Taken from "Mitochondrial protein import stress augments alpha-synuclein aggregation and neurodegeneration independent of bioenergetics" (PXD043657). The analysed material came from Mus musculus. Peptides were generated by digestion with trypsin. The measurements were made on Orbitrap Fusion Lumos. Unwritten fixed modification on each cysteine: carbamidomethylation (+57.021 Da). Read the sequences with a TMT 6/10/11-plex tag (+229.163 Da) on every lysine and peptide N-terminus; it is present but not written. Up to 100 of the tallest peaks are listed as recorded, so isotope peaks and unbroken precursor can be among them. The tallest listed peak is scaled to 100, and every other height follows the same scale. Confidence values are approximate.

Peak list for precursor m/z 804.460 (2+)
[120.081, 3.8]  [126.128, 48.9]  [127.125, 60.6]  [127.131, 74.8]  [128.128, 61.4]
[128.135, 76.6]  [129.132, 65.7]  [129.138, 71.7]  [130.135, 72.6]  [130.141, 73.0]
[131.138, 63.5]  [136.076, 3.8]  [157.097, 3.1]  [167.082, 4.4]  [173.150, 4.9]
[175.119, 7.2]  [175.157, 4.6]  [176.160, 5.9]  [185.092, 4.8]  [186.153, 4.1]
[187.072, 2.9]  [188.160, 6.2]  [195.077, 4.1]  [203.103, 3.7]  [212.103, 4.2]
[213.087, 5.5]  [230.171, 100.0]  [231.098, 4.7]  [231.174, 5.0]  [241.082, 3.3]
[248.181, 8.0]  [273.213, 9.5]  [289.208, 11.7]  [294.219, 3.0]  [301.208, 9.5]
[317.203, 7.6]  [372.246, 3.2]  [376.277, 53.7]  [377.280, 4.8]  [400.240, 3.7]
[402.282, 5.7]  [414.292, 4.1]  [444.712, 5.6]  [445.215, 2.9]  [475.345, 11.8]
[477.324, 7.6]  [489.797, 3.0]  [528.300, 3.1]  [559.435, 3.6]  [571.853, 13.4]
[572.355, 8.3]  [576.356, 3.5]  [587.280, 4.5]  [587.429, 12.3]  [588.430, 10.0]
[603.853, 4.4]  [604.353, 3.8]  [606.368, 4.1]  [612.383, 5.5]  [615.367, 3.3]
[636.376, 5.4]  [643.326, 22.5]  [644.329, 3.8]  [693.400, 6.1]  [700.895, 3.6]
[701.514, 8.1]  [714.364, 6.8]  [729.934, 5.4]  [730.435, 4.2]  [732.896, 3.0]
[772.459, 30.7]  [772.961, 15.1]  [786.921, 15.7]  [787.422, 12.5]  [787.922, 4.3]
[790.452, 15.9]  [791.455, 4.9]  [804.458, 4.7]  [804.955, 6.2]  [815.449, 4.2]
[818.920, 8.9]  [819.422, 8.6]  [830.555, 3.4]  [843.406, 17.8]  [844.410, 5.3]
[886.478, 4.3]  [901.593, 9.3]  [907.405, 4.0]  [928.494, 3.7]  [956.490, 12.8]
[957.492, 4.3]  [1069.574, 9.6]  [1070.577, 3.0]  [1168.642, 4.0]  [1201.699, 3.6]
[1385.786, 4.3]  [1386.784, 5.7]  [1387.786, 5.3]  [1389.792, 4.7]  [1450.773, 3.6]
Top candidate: SM(ox)QDAELLVK, secure, 99%
Modifications: oxidation on M2
Explained intensity: 74%
Backbone bonds with an ion: 6 of 9
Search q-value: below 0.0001
From protein: Microtubule-actin cross-linking factor 1, isoforms 1/2/3/4 (Macf1, Q9QXZ0)
Protein positions: 1165-1174
Observed mass: 1606.905 Da
Order not fixed by the main ion series: M2-D4
Ions assigned: 126.128 [tag reporter], 127.125 [tag reporter], 127.131 [tag reporter], 128.128 [tag reporter], 128.135 [tag reporter], 129.132 [tag reporter], 129.138 [tag reporter], 130.135 [tag reporter], 130.141 [tag reporter], 131.138 [tag reporter], 230.171 [cleaved tag], 231.174 [cleaved tag M+1], 289.208 [a1], 317.203 [b1], 376.277 [y1], 377.280 [y1 M+1], 400.240 [b2-CH4SO], 475.345 [y2], 528.300 [b3-CH4SO], 643.326 [b4-CH4SO], 644.329 [b4-CH4SO M+1], 701.514 [y4], 714.364 [b5-CH4SO], 772.459 [precursor-CH4SO 2+], 772.961 [precursor-CH4SO 2+ M+1], 804.458 [precursor 2+], 804.955 [precursor 2+ M+1], 830.555 [y5], 843.406 [b6-CH4SO], 844.410 [b6-CH4SO M+1], 901.593 [y6], 907.405 [b6], 956.490 [b7-CH4SO], 957.492 [b7-CH4SO M+1], 1069.574 [b8-CH4SO], 1070.577 [b8-CH4SO M+1], 1168.642 [b9-CH4SO]